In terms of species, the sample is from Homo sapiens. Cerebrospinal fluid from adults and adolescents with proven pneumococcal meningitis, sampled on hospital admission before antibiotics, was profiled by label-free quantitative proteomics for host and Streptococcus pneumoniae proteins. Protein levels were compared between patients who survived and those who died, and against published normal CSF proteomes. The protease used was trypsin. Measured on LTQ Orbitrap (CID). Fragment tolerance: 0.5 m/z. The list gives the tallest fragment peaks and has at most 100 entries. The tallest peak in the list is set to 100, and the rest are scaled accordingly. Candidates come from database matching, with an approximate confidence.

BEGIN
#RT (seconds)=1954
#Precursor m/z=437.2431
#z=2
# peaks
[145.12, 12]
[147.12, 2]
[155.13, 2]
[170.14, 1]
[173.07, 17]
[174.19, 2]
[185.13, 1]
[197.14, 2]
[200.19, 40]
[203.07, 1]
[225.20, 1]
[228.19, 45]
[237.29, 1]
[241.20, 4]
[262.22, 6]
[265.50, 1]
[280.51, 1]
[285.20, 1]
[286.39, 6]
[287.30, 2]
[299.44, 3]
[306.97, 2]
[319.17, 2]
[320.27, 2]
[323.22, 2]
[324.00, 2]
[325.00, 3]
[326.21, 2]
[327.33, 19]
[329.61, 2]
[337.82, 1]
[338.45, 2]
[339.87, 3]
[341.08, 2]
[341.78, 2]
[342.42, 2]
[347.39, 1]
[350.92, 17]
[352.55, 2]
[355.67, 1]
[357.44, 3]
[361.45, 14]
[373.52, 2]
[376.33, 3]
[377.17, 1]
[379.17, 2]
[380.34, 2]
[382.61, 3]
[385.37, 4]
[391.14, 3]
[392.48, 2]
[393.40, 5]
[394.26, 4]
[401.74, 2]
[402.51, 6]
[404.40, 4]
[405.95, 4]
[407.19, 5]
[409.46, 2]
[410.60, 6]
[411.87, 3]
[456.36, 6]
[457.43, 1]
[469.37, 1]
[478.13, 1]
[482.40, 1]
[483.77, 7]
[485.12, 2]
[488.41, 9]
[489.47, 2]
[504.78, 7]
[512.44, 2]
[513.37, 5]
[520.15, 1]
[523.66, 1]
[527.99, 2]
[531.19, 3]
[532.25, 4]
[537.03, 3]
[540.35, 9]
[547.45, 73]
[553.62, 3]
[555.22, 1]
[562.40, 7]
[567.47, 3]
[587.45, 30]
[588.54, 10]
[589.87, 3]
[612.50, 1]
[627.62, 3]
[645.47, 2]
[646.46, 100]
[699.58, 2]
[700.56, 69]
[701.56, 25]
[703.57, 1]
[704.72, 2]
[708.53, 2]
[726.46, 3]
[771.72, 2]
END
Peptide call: (cam)-GLVWVSR
Probability correct: 80%
Other contenders: another sequence or form [20%]
Observed mass: 872.472 Da
Identified fragments:
a2: 200.19
b2: 228.19
y2: 262.22
b3: 327.33
y3: 361.45
b4: 513.37
y4: 547.45
y5: 646.46